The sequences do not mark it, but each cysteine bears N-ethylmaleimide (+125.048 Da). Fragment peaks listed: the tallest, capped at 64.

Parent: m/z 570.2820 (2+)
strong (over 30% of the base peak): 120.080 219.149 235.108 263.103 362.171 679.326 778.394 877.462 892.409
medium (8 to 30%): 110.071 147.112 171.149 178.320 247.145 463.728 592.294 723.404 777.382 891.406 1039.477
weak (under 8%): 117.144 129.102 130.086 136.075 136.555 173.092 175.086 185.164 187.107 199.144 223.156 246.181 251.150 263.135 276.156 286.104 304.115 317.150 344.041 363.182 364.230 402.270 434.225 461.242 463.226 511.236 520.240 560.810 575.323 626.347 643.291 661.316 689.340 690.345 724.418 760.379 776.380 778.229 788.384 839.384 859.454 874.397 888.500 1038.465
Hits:
- DFVVSGTASEK - 99%
PTMs: none
Monoisotopic mass: 1138.5506 Da
Share of listed intensity explained: 70%
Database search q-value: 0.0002
Precursor neutral mass: 1138.549 Da
Identified fragments:
| m/z | ion |
|---|---|
| 120.080 | immonium F |
| 129.102 | y1-H2O |
| 130.086 | y1-NH3 |
| 147.112 | y1 |
| 171.149 | internal-VV-CO |
| 173.092 | internal-TA |
| 187.107 | internal-VS |
| 199.144 | internal-VV |
| 219.149 | internal-FV-CO |
| 235.108 | a2 |
| 247.145 | internal-FV |
| 263.103 | b2 |
| 276.156 | y2 |
| 362.171 | b3 |
| 434.225 | y4 |
| 461.242 | b4 |
| 592.294 | y6 |
| 661.316 | y7-H2O |
| 679.326 | y7 |
| 760.379 | y8-H2O |
| 777.382 | b8 |
| 778.394 | y8 |
| 859.454 | y9-H2O |
| 877.462 | y9 |

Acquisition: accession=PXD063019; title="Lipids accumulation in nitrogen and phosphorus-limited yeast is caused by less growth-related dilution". Species in the dataset: Yarrowia lipolytica and Rhodotorula toruloides. Sample details: strain: IFO0880; material: cells; method: label-free data-dependent acquisition, Orbitrap Fusion Lumos. Proteins were proteolysed with trypsin. Fragmentation method: HCD.